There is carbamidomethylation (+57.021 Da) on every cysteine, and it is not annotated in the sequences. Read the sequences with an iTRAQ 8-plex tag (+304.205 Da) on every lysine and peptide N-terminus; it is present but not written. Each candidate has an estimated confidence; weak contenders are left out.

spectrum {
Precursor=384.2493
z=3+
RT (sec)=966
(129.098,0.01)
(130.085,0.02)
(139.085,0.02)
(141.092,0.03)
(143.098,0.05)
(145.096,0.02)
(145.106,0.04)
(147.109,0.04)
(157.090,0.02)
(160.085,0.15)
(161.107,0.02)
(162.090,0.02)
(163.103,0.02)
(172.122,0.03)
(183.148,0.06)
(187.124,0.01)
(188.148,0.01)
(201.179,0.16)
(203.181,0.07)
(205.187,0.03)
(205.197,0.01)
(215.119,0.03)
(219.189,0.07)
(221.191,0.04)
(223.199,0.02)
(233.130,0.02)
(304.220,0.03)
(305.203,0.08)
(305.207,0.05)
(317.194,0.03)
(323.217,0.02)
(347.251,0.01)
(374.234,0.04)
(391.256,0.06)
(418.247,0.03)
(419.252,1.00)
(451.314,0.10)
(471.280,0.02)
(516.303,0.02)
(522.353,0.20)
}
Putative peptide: NLLLAFR
How sure: 40%
Measured neutral mass: 1149.726 Da
Ions assigned: 419.252 b1, 391.256 a1

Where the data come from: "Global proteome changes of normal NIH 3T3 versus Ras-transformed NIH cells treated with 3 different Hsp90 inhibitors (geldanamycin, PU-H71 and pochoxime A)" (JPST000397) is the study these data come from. The sample was taken from Mus musculus. Sample conditions: material: cultured fibroblast cells; time: 24 h treatment; medium: DMEM with 10% fetal bovine serum; mixed in run: normal NIH-3T3 and Ras-transformed NIH-3T3 cells treated with vehicle (DMSO), geldanamycin, PU-H71 or pochoxime A. Digestion of the proteins employed trypsin. Mass spectrometer: TripleTOF 5600.